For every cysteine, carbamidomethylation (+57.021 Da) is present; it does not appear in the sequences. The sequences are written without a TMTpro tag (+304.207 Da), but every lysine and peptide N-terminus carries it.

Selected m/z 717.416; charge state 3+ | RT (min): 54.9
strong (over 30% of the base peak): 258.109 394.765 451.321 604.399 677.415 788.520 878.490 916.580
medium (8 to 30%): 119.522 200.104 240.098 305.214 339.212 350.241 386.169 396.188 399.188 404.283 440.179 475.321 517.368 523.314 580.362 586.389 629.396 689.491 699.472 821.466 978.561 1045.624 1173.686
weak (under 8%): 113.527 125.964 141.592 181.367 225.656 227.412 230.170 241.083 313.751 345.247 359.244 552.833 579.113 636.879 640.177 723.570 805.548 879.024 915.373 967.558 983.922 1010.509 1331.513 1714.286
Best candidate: VLSLAQEQVGGSPEK
Chance of being right: 0.99
Calculated mass: 2149.2240 Da
Explained intensity: 66%
Bonds covered: 12 of 14
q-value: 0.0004
Precursor neutral mass: 2149.226 Da
Fragment annotation: int(AQ) 200.104 | int(QE-H2O) 240.098 | int(QE) 258.109 | intact tag 305.214 | y3++ 339.212 | int(QEQ) 386.169 | b1 404.283 | y1 451.321 | b2 517.368 | y2 580.362 | b3-H2O 586.389 | b3 604.399 | y3 677.415 | b4-H2O 699.472 | b5 788.520 | y5 821.466 | y6 878.490 | b6 916.580 | b7 1045.624 | b8 1173.686

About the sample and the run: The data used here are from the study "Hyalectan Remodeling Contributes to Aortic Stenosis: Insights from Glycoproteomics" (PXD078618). In terms of species, the sample is from Homo sapiens. Recorded for this sample: material: aortic valve leaflet; extract: guanidine HCl extract, glycopeptide enriched (HILIC-Z); multiplexed groups: control valve, noncalcified and calcified regions of diseased valve, pooled reference. Protein digestion was performed with trypsin. Recorded with HCD fragmentation (instrument: Orbitrap Ascend).